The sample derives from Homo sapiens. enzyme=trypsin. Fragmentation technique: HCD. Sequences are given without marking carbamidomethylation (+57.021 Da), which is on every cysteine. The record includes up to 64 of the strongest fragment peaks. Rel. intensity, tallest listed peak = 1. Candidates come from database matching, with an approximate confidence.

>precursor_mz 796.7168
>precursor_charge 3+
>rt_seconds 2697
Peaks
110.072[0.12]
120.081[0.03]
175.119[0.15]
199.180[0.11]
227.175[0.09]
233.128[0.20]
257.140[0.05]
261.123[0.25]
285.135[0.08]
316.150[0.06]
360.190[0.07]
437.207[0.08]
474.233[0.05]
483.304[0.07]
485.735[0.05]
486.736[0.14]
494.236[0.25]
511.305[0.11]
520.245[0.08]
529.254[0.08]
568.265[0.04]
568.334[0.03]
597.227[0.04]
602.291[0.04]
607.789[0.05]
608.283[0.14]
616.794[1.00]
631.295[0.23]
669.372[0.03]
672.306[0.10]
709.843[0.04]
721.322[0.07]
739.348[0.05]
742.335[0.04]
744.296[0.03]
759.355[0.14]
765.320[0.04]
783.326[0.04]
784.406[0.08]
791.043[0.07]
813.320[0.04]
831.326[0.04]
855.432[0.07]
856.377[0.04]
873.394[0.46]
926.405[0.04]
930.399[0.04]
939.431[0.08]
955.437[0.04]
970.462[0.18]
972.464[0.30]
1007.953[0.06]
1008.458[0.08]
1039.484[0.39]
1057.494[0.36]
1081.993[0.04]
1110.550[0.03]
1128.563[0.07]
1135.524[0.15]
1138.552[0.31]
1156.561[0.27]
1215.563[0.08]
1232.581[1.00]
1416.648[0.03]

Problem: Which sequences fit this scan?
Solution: LLFHGTDADSVPYVNQHGFN(deam)R
Confidence: 99%

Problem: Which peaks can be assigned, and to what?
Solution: 110.072 = imm. H | 120.081 = imm. F | 175.119 = y1 | 199.180 = a2 | 227.175 = b2 | 233.128 = PY-CO internal | 257.140 = FH-CO internal | 261.123 = PY internal | 285.135 = FH internal | 316.150 = y5++ | 360.190 = VPY internal | 474.233 = PYVN internal | 483.304 = a4 | 485.735 = b9++ | 486.736 = y8++ | 494.236 = y4 | 511.305 = b4 | 520.245 = b10-H2O++ | 529.254 = b10++ | 568.265 = y9++ | 602.291 = PYVNQ internal | 608.283 = y10-NH3++ | 616.794 = y10++ | 631.295 = y5 | 669.372 = b6 | 672.306 = y18+++ | 709.843 = y12++ | 721.322 = y19+++ | 739.348 = PYVNQH internal | 759.355 = y6 | 791.043 = precursor-NH3+++ | 855.432 = b8 | 856.377 = y7-NH3 | 873.394 = y7 | 939.431 = y17++ | 955.437 = y8-NH3 | 970.462 = b9 | 972.464 = y8 | 1007.953 = y18++ | 1008.458 = y18++ iso1 | 1039.484 = b10-H2O | 1057.494 = b10 | 1128.563 = a11 | 1135.524 = y9 | 1138.552 = b11-H2O | 1156.561 = b11 | 1215.563 = y10-NH3 | 1232.581 = y10